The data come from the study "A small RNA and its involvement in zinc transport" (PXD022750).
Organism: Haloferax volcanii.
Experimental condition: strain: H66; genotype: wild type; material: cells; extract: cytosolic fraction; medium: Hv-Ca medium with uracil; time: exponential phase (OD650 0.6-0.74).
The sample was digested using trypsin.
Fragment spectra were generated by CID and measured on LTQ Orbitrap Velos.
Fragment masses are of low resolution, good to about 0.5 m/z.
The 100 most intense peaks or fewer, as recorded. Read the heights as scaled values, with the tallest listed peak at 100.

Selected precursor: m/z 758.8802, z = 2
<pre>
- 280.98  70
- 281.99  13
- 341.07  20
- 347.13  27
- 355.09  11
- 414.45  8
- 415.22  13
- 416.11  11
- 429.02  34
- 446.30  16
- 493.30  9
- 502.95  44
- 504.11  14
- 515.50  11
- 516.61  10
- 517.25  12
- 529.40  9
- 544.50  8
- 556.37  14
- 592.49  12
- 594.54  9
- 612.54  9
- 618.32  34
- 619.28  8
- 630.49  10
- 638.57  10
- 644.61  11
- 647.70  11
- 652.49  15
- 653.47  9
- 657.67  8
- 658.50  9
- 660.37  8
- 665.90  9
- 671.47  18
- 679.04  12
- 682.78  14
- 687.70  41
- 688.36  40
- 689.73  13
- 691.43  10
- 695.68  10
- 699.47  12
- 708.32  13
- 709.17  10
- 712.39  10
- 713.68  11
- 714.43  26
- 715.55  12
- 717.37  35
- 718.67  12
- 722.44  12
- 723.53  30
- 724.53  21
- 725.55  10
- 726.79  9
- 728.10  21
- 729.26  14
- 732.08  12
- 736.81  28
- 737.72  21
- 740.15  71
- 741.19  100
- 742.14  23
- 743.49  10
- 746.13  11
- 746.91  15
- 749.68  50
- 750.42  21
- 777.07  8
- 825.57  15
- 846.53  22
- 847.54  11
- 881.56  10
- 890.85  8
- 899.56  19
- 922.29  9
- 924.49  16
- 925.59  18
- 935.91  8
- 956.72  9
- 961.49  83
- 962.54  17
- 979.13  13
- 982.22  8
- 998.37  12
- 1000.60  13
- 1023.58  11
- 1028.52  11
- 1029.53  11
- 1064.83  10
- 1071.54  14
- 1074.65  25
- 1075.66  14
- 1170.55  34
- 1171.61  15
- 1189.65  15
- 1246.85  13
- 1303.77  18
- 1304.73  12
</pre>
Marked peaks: y(3) = 347.13, a(6) = 415.22, y(4) = 446.30, y(5) = 517.25, b(7) = 556.37, y(6) = 618.32, y(6) isotope = 619.28, y(13)++ = 652.49, y(14)++ = 687.70, y(7) = 717.37, y(15)++ = 723.53, precursor-H2O++ = 749.68, y(8) = 846.53, y(8) isotope = 847.54, y(9) = 961.49, y(9) isotope = 962.54, b(12) = 1071.54, y(10) = 1074.65, y(10) isotope = 1075.66, b(13) = 1170.55, y(11) = 1189.65, y(13) = 1303.77, y(13) isotope = 1304.73
Peptide: AAAGGDLDEVTAVAEK
Estimated probability: 99%
Lower-ranked matches: none
Elemental formula: C63H105N17O26; Monoisotopic mass: 1515.7417 Da; Bond coverage: 12 of 15; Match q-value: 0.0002; Source protein: Dihydroxyacetone kinase subunit DhaK (dhaK, A0A8T5CY34); Residues: 164-179; Observed mass: 1515.746 Da